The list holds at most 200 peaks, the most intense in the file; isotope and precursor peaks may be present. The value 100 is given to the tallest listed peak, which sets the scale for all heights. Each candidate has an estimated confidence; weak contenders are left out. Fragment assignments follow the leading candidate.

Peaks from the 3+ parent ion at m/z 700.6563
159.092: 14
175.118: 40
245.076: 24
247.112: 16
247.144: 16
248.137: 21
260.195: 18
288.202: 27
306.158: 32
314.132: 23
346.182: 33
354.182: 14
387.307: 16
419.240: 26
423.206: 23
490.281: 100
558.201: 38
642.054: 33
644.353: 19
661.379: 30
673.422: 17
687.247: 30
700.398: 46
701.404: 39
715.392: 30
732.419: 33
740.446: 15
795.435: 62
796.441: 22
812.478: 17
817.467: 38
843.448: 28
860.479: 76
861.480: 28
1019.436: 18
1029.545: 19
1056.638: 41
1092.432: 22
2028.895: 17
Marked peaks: y1 = 175.118 | internal DE = 245.076 | a2 = 248.137 | y2 = 306.158 | internal PTD = 314.132 | y3 = 419.240 | b3 = 423.206 | y4 = 490.281 | internal PTDED = 558.201 | y5-NH3 = 644.353 | y5 = 661.379 | internal PTDEDE = 687.247 | y6-NH3 = 715.392 | y6 = 732.419 | y8-NH3 = 843.448 | y8 = 860.479 | y8 13C = 861.480 | b9-NH3 = 1092.432
Candidates, best first:
* QFFPTDEDEMGAAK(carb)ALMR	40%
Measured neutral mass: 2098.947 Da

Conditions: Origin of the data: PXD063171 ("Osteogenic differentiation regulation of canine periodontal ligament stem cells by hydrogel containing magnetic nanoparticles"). The material is from Canis lupus lupus. The sample: material: periodontal ligament stem cells. The proteins had been digested by trypsin. What were the spectra measured on? Q Exactive.